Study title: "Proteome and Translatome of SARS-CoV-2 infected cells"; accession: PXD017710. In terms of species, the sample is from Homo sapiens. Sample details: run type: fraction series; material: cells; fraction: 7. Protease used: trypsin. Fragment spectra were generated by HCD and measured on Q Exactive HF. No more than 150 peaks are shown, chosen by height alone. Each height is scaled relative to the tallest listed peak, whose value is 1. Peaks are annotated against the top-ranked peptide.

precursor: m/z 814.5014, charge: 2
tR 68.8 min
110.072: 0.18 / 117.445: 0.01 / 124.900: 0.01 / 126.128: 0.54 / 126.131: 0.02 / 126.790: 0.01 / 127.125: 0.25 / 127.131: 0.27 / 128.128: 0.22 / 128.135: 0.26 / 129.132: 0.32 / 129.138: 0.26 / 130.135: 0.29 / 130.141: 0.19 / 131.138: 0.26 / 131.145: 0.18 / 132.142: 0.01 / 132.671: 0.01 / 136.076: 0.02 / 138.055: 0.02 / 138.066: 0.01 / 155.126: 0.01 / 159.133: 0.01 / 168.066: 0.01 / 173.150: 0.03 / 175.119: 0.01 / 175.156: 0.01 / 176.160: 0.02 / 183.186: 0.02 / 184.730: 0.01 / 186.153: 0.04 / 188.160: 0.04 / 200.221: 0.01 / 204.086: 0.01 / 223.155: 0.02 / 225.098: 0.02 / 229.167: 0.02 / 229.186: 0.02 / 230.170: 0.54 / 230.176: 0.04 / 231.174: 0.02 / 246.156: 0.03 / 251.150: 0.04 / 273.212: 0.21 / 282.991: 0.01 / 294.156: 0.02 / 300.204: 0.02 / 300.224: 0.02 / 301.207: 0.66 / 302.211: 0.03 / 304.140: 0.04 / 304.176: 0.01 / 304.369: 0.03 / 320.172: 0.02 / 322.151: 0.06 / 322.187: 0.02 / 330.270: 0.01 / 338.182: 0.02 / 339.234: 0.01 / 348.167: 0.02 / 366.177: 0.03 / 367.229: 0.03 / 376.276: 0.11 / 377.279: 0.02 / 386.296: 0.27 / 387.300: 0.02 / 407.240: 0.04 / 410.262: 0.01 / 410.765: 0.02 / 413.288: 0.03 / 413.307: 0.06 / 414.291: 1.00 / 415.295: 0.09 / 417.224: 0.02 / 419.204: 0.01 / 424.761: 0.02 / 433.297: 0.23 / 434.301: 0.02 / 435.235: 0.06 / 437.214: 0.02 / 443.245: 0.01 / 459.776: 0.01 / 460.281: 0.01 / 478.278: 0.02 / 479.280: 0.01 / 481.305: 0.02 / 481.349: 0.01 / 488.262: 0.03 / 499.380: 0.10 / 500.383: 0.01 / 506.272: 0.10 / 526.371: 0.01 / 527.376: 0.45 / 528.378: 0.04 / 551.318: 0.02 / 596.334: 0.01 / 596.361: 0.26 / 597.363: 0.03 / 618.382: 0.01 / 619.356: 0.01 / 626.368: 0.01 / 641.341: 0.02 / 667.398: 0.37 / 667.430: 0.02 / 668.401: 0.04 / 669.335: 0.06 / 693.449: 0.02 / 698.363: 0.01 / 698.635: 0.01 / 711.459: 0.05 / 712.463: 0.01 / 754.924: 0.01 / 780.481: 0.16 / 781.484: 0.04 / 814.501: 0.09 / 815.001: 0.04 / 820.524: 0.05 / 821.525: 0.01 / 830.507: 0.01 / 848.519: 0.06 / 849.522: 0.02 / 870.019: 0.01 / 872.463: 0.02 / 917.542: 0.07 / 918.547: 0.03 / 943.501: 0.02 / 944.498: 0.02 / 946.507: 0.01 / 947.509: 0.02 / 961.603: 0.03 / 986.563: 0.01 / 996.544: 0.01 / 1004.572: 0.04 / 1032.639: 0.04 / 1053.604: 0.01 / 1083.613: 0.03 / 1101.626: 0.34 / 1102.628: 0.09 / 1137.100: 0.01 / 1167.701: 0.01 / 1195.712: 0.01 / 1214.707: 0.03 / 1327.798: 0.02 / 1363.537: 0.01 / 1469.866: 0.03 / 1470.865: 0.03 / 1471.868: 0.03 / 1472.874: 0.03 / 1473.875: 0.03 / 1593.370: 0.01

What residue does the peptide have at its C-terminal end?
K = lysine.

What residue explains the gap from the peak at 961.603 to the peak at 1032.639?
That is a gap of 71.036, so it matches alanine (A) (residue mass 71.037).

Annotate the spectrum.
{"110.07": "immonium H", "126.13": "reporter ion", "126.13": "reporter ion", "127.13": "reporter ion", "127.13": "reporter ion", "128.13": "reporter ion", "128.14": "reporter ion", "129.13": "reporter ion", "129.14": "reporter ion", "130.14": "reporter ion", "130.14": "reporter ion", "131.14": "reporter ion", "131.15": "reporter ion", "132.14": "reporter ion 13C", "136.08": "immonium Y", "223.16": "int(HL-CO)", "225.10": "int(SH)", "230.17": "whole tag", "231.17": "whole tag 13C", "251.15": "int(HL)", "273.21": "a1", "301.21": "b1", "302.21": "b1 13C", "304.14": "int(PSH-H2O)", "320.17": "int(SHL-H2O)", "322.15": "int(PSH)", "322.19": "int(HLA)", "338.18": "int(SHL)", "376.28": "y1", "377.28": "y1 13C", "386.30": "a2", "387.30": "a2 13C", "414.29": "b2", "415.30": "b2 13C", "424.76": "b6++", "433.30": "y2", "434.30": "y2 13C", "435.24": "int(IPSH)", "481.31": "b7++", "499.38": "a3", "500.38": "a3 13C", "506.27": "int(PSHLA)", "527.38": "b3", "528.38": "b3 13C", "551.32": "y8++", "596.36": "y3", "597.36": "y3 13C", "667.40": "y4", "668.40": "y4 13C", "669.34": "int(PSHLAY)", "693.45": "b5-H2O", "711.46": "b5", "712.46": "b5 13C", "780.48": "y5", "781.48": "y5 13C", "814.50": "parent++", "815.00": "parent++ 13C", "820.52": "a6", "821.53": "a6 13C", "830.51": "b6-H2O", "848.52": "b6", "849.52": "b6 13C", "917.54": "y6", "918.55": "y6 13C", "961.60": "b7", "986.56": "y7-H2O", "1004.57": "y7", "1032.64": "b8", "1083.61": "y8-H2O", "1101.63": "y8", "1102.63": "y8 13C", "1167.70": "a9", "1195.71": "b9", "1214.71": "y9", "1327.80": "y10"}

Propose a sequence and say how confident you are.
1) (tmt)-AIIPSHLAYGK(tmt) | almost certain, 99%

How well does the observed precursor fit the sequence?
Calculated m/z 814.5004 implies an error of +1.2 ppm.

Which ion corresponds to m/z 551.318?
What appears at m/z 551.318 is y8++, namely the last 8 residues (PSHLAYGK), charge 2+.

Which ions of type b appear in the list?
b1, b2, b3, b5, b6, b7, b8 and b9.